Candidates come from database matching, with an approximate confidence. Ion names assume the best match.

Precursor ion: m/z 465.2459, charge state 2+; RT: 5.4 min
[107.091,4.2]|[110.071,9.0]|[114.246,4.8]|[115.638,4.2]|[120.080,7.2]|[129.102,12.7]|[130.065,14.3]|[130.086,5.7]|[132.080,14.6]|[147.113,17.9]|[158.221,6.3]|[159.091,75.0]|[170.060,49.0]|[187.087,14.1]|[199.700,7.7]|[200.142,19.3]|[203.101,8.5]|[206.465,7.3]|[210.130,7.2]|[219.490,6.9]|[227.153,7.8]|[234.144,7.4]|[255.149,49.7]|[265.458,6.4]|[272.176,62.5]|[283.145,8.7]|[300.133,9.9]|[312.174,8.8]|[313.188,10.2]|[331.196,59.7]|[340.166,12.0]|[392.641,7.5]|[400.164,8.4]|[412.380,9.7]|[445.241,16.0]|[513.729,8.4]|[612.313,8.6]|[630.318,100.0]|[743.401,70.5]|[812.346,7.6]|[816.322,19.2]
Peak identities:
m/z 147.113: y1
m/z 234.144: y2
m/z 331.196: y3
m/z 445.241: y4
m/z 630.318: y6
m/z 743.401: y7
m/z 129.102: y1-H2O
m/z 130.086: y1-NH3
m/z 313.188: y3-H2O
m/z 612.313: y6-H2O
m/z 272.176: a2
m/z 159.091: immonium W
Rank 1: WLGQNPSK
Probability: 99%
PTMs: none | Calculated monoisotopic mass: 928.4767 Da | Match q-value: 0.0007 | Precursor neutral mass: 928.477 Da | Stretches of unproven order: G3-Q4

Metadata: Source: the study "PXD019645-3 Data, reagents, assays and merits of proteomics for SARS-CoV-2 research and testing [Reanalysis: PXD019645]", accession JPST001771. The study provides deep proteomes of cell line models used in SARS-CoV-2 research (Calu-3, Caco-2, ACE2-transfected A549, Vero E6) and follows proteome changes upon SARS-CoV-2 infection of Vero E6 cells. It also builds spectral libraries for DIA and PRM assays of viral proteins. Sample details: material: cells. The protease here was trypsin. The spectra were recorded on Orbitrap Fusion Lumos.